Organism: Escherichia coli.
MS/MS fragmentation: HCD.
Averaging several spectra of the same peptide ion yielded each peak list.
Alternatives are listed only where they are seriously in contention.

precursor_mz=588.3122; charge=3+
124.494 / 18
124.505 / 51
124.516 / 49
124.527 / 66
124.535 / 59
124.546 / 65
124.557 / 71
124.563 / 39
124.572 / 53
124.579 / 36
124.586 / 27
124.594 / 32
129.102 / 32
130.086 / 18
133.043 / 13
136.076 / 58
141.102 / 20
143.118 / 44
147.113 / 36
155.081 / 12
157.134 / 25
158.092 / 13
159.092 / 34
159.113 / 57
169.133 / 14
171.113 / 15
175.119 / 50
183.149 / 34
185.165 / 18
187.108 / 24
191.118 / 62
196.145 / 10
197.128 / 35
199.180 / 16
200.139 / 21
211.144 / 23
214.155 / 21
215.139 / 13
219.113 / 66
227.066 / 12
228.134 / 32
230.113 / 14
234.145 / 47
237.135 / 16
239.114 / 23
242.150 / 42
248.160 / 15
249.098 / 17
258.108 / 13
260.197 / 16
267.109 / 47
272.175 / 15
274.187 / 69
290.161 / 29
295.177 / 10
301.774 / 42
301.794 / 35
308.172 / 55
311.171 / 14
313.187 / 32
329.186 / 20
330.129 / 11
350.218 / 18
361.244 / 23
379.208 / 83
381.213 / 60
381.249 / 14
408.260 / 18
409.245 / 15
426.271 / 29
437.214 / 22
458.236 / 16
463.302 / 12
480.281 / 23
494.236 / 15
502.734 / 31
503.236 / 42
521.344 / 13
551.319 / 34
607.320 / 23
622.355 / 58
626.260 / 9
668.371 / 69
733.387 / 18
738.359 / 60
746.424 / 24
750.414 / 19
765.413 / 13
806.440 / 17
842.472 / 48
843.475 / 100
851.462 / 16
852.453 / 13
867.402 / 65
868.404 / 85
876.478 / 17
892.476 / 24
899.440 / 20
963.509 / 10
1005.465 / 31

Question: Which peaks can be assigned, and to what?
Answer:
m/z 129.102: y1-H2O
m/z 130.086: y1-NH3
m/z 147.113: y1
m/z 214.155: a2
m/z 234.145: y2
m/z 242.150: b2
m/z 295.177: b3-H2O
m/z 313.187: b3
m/z 381.213: y3
m/z 408.260: b4-H2O
m/z 409.245: b4-NH3
m/z 426.271: b4
m/z 480.281: y4
m/z 521.344: b5-H2O
m/z 551.319: y5
m/z 622.355: y6
m/z 733.387: y7-NH3
m/z 750.414: y7
m/z 765.413: b7-H2O
m/z 851.462: y8
m/z 852.453: y8 M+1

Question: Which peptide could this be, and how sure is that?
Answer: QLALIEDETQAAVFSK - confident, 99%

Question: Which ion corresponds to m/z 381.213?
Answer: m/z 381.213: y3, the last 3 residues (FSK), charge 1+.

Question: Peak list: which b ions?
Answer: b2, b3 and b4.